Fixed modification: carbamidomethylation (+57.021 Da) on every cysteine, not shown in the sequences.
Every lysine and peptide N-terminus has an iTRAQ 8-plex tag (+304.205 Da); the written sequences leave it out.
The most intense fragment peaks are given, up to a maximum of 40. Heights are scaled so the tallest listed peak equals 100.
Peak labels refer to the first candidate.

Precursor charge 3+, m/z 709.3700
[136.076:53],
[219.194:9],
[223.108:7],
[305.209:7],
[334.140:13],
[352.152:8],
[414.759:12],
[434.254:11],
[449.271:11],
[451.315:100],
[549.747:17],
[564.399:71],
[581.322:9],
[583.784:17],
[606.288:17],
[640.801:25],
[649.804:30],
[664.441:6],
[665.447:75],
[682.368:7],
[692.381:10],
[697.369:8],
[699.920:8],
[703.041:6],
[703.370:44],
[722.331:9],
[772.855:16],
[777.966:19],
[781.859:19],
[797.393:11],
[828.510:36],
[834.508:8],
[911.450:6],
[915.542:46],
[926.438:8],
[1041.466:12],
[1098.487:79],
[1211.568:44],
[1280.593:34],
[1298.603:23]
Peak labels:
y1 451.315
y2 564.399
y3 665.447
y4 828.510
y4^2+ 414.759
y5 915.542
b1 434.254
b2 581.322
b3 682.368
b4 797.393
b5 926.438
b6 1041.466
b7 1098.487
b8 1211.568
b9 1298.603
y5-H2O^2+ 449.271
b9-H2O 1280.593
p-H2O^3+ 703.370
int SYT-H2O 334.140
int SYT 352.152
imm(Y) 136.076
cleaved tag 305.209
Peptide candidates:
1. EFTDEDGLSYTLK - 99%
Modified residues: only the fixed ones; Elemental formula: C81[13C]14H148N20[15N]2O32; Error: -7.5 ppm; Matched intensity: 75%; Measured neutral mass: 2125.088 Da; Order taken from the database: none

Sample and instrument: Sampled organism(s): Phaeodactylum tricornutum. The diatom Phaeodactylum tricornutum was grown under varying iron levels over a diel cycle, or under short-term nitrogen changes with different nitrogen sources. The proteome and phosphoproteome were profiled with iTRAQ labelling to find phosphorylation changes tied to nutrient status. The sample: material: cells. Protease for the digest: trypsin. MS instrument: LTQ Orbitrap Velos.